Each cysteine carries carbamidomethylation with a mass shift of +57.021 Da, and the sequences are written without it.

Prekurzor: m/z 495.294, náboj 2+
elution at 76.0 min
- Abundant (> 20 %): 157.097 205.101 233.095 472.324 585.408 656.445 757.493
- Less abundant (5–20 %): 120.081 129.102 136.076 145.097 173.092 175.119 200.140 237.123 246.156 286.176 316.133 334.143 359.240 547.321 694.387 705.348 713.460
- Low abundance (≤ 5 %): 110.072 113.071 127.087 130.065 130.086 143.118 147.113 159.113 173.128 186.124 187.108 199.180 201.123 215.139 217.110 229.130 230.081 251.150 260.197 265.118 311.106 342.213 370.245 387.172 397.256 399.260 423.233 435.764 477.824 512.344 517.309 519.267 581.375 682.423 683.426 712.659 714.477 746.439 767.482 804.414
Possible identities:
  TMTALLLAR (confident)
Elemental formula: C43H80N12O12S; Calculated mass: 988.5739 Da; Share of listed intensity explained: 59%; Bond coverage: 7 of 8; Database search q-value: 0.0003; Species: Phaffia rhodozyma
Peak assignments: 175.119 (y1) | 246.156 (y2) | 359.240 (y3) | 472.324 (y4) | 585.408 (y5) | 656.445 (y6) | 757.493 (y7) | 233.095 (b2) | 334.143 (b3) | 229.130 (y2-NH3) | 342.213 (y3-NH3) | 370.245 (y7-H2O²⁺) | 435.764 (y8-H2O²⁺) | 316.133 (b3-H2O) | 387.172 (b4-H2O) | 205.101 (a2) | 145.097 (internal TA-CO) | 173.092 (internal TA) | 286.176 (internal TAL) | 399.260 (internal TALL)

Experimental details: The sample comes from Phaffia rhodozyma. The study asks how the E3 ubiquitin ligase PTR1 regulates carotenoid, sterol and lipid metabolism in the astaxanthin-producing yeast Xanthophyllomyces dendrorhous. Ubiquitinated peptides from wild-type strain CBS 6938 cells were compared with those from a PTR1-disrupted mutant. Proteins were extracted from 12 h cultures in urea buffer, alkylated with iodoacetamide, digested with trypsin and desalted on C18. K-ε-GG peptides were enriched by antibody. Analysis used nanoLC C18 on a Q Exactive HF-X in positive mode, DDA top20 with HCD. Recorded for this sample: strain: CBS 6938; material: cells; time: 12 h culture; extract: K-ε-GG ubiquitin remnant peptide enrichment. Enzyme: trypsin. The fragmentation method was HCD, and the measurements were made on Q Exactive HF-X.